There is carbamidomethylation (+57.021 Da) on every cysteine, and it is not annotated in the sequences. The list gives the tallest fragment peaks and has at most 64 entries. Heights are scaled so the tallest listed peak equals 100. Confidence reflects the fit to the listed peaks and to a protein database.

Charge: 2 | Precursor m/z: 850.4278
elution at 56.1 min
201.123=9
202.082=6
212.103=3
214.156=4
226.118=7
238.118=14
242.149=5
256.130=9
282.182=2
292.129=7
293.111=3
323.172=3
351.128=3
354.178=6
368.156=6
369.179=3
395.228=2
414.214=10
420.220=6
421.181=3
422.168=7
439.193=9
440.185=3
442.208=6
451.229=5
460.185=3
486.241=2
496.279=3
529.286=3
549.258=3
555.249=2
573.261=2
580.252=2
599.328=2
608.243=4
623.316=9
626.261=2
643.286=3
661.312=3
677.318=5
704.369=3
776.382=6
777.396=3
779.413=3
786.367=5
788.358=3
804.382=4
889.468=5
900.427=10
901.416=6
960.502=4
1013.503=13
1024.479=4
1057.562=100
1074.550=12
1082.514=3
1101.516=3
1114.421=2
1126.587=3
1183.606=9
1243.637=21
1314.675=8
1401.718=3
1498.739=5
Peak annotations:
420.220  y4
549.258  y5 +E
677.318  y6 +Q
776.382  y7 +V
889.468  y8 +L
960.502  y9 +A
1057.562  y10 +P
529.286  y10²⁺
1243.637  y11 +W
1314.675  y12 +A
1401.718  y13 +S
1498.739  y14 +P
202.082  b2 +SN
643.286  b6
368.156  b4-H2O
439.193  b5-H2O
440.185  b5-NH3
626.261  b6-NH3
212.103  internal NP
238.118  internal PSA-H2O
256.130  internal PSA
282.182  internal PAL
442.208  internal PSAW
Match: SNPSAWPALVQEGTSR
Probability correct: 99%
Modifications: none
Calculated monoisotopic mass: 1698.8325 Da
Backbone bonds with an ion: 11 of 15
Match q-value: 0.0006
Source protein: Trinucleotide repeat-containing gene 6B protein (TNRC6B, Q9UPQ9)
Precursor neutral mass: 1698.841 Da
Residues the ladder does not order: S1-N2, G13-R16

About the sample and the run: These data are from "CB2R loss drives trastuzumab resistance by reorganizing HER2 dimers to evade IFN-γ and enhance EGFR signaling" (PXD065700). organism=Homo sapiens. Sample conditions: strain: HEK293T; material: cells; genotype: wild type. Proteolysis: trypsin. How were the spectra acquired? On Q Exactive, using HCD.